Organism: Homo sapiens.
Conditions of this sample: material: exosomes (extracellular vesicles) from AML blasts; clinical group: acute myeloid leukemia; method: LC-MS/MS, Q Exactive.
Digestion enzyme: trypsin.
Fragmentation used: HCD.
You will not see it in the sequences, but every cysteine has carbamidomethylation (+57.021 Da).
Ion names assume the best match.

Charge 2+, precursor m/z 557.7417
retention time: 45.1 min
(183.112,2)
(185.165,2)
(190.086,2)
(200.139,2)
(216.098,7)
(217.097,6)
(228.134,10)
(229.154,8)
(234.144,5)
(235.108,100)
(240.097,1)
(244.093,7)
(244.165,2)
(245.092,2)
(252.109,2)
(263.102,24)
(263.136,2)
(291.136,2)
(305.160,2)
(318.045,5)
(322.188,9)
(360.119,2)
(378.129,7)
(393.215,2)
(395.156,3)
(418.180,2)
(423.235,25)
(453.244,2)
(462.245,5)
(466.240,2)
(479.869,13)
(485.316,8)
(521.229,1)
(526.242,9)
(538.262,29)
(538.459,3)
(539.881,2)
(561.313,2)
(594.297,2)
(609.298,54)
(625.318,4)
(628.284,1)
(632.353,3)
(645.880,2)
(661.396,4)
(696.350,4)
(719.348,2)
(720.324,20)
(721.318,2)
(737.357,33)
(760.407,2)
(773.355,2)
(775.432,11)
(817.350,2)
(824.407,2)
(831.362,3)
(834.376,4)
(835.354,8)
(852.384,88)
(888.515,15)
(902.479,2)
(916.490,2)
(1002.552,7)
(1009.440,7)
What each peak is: 322.188 y2 +FR, 423.235 y3 +T, 538.262 y4 +D, 609.298 y5 +A, 737.357 y6 +Q, 852.384 y7 +D, 263.102 b2 +DF, 378.129 b3 +D, 305.160 y2-NH3, 719.348 y6-H2O, 720.324 y6-NH3, 834.376 y7-H2O, 835.354 y7-NH3, 418.180 y7-NH3^2, 245.092 b2-H2O, 360.119 b3-H2O, 235.108 a2, 216.098 internal-DQ-CO, 244.093 internal-DQ
Peptide call: DFDQADTFR (prob. 0.99)
PTMs: none
Molecular formula: C48H67N13O18
Calculated mass: 1113.4727 Da
Mass error: -3.5 ppm
Backbone bonds with an ion: 6 of 8
Protein match: Calsyntenin-2 (CLSTN2, Q9H4D0)
Residues: 430-438
Organism: Homo sapiens
Order not shown by the fragments: D1-F2, F8-R9